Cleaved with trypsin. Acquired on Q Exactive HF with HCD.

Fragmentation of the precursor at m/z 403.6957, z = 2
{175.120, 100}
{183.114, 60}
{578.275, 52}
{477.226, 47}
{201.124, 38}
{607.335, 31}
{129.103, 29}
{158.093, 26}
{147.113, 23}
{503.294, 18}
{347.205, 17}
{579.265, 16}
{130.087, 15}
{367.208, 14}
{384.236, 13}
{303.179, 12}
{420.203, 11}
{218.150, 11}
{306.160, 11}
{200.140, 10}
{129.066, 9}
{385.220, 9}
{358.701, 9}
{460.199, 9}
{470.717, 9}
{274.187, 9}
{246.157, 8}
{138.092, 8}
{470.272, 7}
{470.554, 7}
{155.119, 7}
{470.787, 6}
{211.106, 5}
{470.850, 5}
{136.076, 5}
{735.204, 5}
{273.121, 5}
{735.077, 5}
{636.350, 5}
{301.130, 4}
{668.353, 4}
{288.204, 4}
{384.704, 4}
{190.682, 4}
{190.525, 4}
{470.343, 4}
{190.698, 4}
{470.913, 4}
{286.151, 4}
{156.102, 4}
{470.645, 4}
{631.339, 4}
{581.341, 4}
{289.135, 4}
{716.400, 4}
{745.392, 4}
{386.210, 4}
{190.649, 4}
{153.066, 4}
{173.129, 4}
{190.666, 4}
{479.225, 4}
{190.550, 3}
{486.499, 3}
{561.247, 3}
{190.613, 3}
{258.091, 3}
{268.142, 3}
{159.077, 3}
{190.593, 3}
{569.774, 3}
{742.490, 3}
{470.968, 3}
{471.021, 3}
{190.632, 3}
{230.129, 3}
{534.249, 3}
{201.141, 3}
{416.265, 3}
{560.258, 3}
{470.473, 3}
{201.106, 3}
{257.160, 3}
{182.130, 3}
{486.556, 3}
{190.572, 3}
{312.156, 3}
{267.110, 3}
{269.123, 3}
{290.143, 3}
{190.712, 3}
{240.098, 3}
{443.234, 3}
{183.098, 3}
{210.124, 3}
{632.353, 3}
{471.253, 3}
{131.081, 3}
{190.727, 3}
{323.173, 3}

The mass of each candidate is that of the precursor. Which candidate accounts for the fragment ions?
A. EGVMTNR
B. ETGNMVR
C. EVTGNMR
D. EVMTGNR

The answer is C, EVTGNMR. Match counts for b and y ions: 1 for A, 2 for B, 5 for C and 2 for D.

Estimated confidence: near certain, 99%
Matched peaks:
175.12	y1
306.16	y2
420.20	y3
477.23	y4
578.28	y5
158.09	y1-NH3
289.14	y2-NH3
460.20	y4-NH3
560.26	y5-H2O
561.25	y5-NH3
211.11	b2-H2O
312.16	b3-H2O
201.12	a2
273.12	internal TGN